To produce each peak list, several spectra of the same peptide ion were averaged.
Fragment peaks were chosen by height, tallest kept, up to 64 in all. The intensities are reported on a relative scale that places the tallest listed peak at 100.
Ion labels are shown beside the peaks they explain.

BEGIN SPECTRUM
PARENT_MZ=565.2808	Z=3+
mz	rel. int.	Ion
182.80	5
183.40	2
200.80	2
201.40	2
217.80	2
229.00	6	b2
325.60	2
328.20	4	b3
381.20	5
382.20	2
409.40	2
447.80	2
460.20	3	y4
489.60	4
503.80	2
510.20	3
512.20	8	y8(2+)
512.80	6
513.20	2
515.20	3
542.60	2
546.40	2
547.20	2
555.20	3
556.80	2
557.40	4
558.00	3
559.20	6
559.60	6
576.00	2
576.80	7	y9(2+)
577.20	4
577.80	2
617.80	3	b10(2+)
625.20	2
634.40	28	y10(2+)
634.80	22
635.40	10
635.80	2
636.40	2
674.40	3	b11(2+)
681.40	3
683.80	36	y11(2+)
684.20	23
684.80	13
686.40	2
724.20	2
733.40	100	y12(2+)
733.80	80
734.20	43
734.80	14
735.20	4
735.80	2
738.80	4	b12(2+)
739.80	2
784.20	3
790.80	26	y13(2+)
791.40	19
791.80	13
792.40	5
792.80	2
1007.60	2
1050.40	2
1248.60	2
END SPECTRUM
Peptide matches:
1. IDVVDEERYDIEAK (99%)
PTMs: none; Molecular formula: C73H116N18O28; Monoisotopic mass: 1692.8206 Da; Intensity explained: 39%; Cleavages seen: 9 of 13; Order taken from the database: E7-D10, A13-K14

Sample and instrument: Sample source (organism): Danio rerio. Fragment ions were generated by CID. MS2 resolution: low (0.5 m/z tolerance).